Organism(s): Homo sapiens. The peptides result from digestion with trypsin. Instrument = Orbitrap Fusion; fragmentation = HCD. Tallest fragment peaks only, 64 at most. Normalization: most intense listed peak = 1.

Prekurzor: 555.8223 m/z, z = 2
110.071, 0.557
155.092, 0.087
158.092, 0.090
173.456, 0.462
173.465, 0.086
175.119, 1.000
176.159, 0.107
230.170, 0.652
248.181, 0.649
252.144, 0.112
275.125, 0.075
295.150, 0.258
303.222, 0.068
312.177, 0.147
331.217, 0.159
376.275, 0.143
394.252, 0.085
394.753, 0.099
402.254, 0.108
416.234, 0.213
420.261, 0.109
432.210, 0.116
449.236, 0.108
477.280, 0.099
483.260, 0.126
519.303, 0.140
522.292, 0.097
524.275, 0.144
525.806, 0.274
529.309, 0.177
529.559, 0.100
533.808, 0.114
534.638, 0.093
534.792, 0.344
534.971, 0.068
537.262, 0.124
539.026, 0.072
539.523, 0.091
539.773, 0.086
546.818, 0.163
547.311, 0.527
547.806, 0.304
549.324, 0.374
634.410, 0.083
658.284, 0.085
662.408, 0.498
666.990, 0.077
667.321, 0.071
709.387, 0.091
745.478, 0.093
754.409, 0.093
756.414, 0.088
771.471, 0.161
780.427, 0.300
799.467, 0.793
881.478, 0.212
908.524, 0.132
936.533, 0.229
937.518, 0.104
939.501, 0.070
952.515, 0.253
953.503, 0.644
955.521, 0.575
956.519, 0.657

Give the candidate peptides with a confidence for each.
(tmt)-TAFIHHR (prob. 99%)

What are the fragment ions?
imm(H) at 110.071, y1-NH3+ at 158.092, y1+ at 175.119, intact tag at 230.170, y2-NH3+ at 295.150, a1+ at 303.222, y2+ at 312.177, b1+ at 331.217, b2+ at 402.254, y3-NH3+ at 432.210, y3+ at 449.236, prec-H2O++ at 546.818, prec-NH3++ at 547.311, b3+ at 549.324, a4+ at 634.410, b4+ at 662.408, y5+ at 709.387, a5+ at 771.471, y6+ at 780.427, b5+ at 799.467, a6+ at 908.524, b6+ at 936.533

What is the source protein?
Aladin (AAAS, Q9NRG9), residues 67 to 73.